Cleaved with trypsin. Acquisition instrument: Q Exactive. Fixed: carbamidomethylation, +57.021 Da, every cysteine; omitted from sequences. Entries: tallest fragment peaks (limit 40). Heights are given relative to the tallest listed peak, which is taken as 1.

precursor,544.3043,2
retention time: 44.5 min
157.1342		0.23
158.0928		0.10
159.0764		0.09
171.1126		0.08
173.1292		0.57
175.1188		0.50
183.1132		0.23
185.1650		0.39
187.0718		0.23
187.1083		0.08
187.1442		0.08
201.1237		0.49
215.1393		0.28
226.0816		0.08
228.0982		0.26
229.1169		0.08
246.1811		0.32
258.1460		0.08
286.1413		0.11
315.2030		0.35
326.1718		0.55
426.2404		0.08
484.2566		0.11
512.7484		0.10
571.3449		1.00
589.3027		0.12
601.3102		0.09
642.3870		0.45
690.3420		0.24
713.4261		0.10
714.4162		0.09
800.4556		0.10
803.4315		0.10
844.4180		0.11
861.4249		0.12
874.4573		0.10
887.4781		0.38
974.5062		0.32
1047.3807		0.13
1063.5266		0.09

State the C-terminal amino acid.
Lysine (K).

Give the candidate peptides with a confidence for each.
  LSSSAAPIDVK	99%

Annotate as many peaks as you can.
246.1811 → y2
571.3449 → y5
642.3870 → y6
713.4261 → y7
800.4556 → y8
887.4781 → y9
974.5062 → y10
201.1237 → b2
183.1132 → b2-H2O
173.1292 → a2
159.0764 → SA internal
229.1169 → ID internal
326.1718 → PID internal

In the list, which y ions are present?
y2, y5, y6, y7, y8, y9 and y10.

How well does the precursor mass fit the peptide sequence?
The theoretical m/z is 544.3033, which gives an error of +1.8 ppm.

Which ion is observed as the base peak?
mz=571.3449; ion=y5; description=the last 5 residues (PIDVK), charge 1+